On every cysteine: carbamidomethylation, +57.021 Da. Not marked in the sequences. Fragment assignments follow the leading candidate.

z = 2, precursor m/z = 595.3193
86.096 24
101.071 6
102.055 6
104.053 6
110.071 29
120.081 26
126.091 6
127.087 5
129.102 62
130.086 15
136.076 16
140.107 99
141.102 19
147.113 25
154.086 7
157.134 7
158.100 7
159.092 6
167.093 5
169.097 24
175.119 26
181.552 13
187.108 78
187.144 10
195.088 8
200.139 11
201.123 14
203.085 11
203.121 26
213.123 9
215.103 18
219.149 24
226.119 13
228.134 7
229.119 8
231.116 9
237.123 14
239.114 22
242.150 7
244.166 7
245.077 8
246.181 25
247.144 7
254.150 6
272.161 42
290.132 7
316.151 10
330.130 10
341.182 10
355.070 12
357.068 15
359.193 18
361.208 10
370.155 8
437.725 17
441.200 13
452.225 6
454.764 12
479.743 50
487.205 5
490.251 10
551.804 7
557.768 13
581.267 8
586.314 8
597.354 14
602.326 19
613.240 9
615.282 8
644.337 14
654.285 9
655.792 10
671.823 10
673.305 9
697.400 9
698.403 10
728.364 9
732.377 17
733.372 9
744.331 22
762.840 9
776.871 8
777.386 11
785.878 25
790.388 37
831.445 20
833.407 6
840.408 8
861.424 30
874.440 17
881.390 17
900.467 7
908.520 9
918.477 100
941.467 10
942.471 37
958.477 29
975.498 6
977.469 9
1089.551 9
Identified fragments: 147.113 (y1 +K), 246.181 (y2 +V), 361.208 (y3 +D), 490.251 (y4 +E), 732.377 (y6 +EL), 831.445 (y7 +V), 918.477 (y8 +S), 551.804 (y9++ +K[Propionyl]), 272.161 (b2 +SK[Propionyl]), 359.193 (b3 +S), 129.102 (y1-H2O), 130.086 (y1-NH3), 900.467 (y8-H2O), 254.150 (b2-H2O), 341.182 (b3-H2O), 244.166 (a2), 586.314 (p-H2O++), 316.151 (internal SVE), 487.205 (internal ELED), 86.096 (Imm-L/I), 102.055 (Imm-E)
Top candidate: SK[Propionyl]SVELEDVK [90%]
Calculated mass: 1188.6238 Da
Error: +0.2 ppm
Backbone bonds with an ion: 8 of 9
Protein: AP-1 complex subunit mu-1 (AP1M1, Q9BXS5)
Organism: Homo sapiens
Measured neutral mass: 1188.624 Da

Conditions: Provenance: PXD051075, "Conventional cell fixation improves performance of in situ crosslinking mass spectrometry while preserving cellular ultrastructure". The study's record names Escherichia coli and Homo sapiens. Digest: trypsin. Instrument = Orbitrap Eclipse; fragmentation = HCD.